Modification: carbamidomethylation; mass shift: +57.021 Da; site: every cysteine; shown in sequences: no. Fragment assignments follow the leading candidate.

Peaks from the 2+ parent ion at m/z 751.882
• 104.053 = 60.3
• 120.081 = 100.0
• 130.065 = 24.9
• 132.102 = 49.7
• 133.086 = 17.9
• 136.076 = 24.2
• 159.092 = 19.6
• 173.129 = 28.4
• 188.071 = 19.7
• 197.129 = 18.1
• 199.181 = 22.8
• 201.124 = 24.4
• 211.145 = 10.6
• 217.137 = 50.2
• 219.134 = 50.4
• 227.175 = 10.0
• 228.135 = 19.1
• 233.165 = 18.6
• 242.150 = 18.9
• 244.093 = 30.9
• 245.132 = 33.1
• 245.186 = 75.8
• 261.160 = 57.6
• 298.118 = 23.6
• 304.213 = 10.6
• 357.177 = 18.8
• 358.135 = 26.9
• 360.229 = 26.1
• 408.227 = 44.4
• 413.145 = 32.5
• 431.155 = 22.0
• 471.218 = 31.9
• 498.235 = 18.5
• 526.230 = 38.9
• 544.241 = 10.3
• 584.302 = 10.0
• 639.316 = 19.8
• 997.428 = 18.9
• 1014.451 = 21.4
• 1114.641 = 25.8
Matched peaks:
245.186  y2+
104.053  immonium M
132.102  y1+
526.230  b4-H2O+
413.145  b3-H2O+
471.218  internal LNEN
358.135  internal NEN
298.118  b2-H2O+
431.155  b3+
1014.451  b8+
639.316  b5-H2O+
159.092  immonium W
997.428  b8-NH3+
357.177  internal LNE
544.241  b4+
227.175  y2-H2O+
Top candidate: EWDLLNENIMLL (strong, 90%)
Modified residues: none
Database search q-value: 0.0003
Neutral mass: 1501.749 Da
Termini: one end was not made by the enzyme

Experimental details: Origin (species): Homo sapiens. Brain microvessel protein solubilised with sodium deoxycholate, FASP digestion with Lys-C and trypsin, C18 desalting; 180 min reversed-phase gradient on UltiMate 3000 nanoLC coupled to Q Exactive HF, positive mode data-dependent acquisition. Recorded for this sample: material: brain microvessels; extract: tryptic peptides (FASP). Enzyme: trypsin. MS/MS on Q Exactive HF, fragmentation by HCD.